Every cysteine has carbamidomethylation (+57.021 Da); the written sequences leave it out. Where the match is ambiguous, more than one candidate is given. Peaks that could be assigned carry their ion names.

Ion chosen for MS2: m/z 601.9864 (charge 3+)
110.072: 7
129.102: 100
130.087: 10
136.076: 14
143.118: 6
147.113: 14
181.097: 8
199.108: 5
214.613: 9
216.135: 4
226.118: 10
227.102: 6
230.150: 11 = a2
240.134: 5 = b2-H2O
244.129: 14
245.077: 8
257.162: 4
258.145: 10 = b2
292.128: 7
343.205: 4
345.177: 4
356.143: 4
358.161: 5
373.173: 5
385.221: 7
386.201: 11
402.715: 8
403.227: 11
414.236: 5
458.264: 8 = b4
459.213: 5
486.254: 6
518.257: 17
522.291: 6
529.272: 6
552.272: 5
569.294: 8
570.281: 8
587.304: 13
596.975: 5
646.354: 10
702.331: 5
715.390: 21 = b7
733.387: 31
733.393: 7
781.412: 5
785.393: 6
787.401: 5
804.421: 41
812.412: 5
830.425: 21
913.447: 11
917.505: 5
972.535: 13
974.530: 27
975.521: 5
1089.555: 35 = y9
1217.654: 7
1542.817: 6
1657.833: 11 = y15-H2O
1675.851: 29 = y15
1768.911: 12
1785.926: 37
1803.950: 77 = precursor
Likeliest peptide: KEVTGSIQ(+0.98)LCRDAGIR (20%); else LLSWSDNWRGIIESK (20%)
Observed mass: 1802.937 Da

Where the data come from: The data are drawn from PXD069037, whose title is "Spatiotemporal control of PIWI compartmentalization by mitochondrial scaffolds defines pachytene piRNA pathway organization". The biological material was derived from Mus musculus. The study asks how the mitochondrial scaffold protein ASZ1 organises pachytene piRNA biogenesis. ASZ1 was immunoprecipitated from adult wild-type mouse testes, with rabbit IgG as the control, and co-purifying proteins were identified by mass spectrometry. The sample: material: testis; genotype: wild type; time: adult; extract: immunoprecipitate. Digested with trypsin. MS used: Q Exactive. The software merged each recognised isotope cluster into one peak at charge 1.